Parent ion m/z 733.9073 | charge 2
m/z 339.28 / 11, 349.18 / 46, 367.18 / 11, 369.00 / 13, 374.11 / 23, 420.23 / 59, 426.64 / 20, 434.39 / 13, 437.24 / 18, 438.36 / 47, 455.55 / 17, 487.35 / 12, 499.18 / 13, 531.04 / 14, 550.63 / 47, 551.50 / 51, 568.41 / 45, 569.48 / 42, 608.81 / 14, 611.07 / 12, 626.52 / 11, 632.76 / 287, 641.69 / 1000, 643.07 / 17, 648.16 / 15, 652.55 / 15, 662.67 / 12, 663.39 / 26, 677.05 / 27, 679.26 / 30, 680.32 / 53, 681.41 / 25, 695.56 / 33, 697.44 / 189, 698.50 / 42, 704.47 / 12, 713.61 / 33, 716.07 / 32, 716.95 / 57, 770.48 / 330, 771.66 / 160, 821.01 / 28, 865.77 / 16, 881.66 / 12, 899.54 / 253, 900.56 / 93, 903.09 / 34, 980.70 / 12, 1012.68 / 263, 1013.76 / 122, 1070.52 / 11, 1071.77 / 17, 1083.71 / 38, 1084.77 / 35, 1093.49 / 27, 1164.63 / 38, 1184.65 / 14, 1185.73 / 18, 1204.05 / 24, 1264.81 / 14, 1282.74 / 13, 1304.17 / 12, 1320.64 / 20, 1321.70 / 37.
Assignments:
- y7, 770.48
- y8, 899.54
- y9, 1012.68
- y10, 1083.71
- y12++, 641.69
- b6, 568.41
- b7, 697.44
- b11, 1164.63
- b13, 1320.64
- b5-NH3, 438.36
- b6-NH3, 551.50
- b7-NH3, 680.32
- b7-NH3 isotope, 681.41
- y7 isotope, 771.66
- y8 isotope, 900.56
- y9 isotope, 1013.76
Match: ANPTALEPWLAGVK (confidence 99%)
Modifications: none; Share of listed intensity explained: 67%; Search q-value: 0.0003; Protein match: Choline ABC transporter substrate-binding protein (HB770_18000, A0A2L1D256); Organism: Rhizobium leguminosarum

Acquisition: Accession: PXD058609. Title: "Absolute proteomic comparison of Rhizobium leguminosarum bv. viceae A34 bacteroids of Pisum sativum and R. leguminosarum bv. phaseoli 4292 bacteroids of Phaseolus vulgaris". The protein sample was treated with trypsin for digestion. Recorded with CID fragmentation (instrument: LTQ Orbitrap). Fragments were measured at unit resolution, so match them within 0.5 m/z.